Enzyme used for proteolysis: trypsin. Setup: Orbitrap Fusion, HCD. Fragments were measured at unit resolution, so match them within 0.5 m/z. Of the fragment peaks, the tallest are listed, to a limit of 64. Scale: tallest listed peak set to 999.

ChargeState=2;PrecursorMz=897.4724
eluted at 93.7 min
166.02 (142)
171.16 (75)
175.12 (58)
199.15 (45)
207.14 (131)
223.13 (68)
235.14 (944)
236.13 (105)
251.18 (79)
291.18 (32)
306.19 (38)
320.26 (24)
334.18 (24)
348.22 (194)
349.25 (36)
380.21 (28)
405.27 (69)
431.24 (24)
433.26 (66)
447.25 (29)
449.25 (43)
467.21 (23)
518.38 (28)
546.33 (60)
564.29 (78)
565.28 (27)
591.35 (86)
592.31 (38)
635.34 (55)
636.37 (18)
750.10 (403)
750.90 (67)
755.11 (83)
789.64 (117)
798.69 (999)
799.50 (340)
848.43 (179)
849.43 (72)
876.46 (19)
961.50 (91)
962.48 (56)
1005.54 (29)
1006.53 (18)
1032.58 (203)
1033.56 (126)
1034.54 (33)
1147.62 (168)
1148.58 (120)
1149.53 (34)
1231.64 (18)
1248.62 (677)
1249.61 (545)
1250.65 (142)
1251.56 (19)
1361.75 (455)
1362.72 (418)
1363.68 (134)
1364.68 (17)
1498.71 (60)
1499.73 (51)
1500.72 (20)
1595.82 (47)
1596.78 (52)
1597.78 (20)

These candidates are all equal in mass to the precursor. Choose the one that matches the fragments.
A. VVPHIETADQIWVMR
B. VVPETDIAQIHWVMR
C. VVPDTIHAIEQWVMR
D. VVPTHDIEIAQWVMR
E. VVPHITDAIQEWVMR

Choose E, VVPHITDAIQEWVMR.

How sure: 0.99
Fragment assignments: 798.69 is y13^2+ | 1248.62 is y10 | 1249.61 is y10 13C | 1361.75 is y11 | 1362.72 is y11 13C | 750.10 is y12^2+ | 1032.58 is y8 | 848.43 is y6 | 1147.62 is y9 | 1033.56 is y8 13C | 1148.58 is y9 13C | 789.64 is y13-H2O^2+ | 961.50 is y7 | 591.35 is y4 | 171.16 is a2 | 849.43 is y6 13C | 433.26 is b4 | 1498.71 is y12 | 546.33 is b5 | 175.12 is y1 | 962.48 is y7 13C | 1596.78 is y13 13C | 1499.73 is y12 13C | 1595.82 is y13 | 199.15 is b2 | 306.19 is y2 | 592.31 is y4 13C | 518.38 is a5 | 1231.64 is y10-NH3